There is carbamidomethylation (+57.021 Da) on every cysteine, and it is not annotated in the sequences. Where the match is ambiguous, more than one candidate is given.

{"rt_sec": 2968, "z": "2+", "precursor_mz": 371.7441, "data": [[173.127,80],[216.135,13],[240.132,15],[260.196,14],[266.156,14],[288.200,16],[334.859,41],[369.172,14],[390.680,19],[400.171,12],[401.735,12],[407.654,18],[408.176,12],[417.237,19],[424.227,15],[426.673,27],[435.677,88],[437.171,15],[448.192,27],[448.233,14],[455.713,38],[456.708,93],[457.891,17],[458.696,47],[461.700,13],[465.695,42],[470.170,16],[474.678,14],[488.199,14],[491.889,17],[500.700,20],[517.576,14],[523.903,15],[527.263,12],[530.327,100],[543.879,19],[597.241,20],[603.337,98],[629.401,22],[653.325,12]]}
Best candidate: LVAALKQ
Estimated probability: 90%
Formula: C34H63N9O9
Calculated monoisotopic mass: 741.4749 Da
Precursor error: -1.7 ppm
Explained intensity: 11%
Bonds covered: 2 of 6
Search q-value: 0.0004
From protein: Electron transfer flavoprotein subunit alpha (CPM_1872, A0A1N5WRW3)
Measured neutral mass: 741.474 Da
Peak assignments: 530.327 y5; 629.401 y6

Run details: Source organism: Cuniculiplasma divulgatum. Experimental condition: strain: S5 (JCM 30642T); material: cells; medium: modified DSMZ medium 88. The peptides result from digestion with trypsin.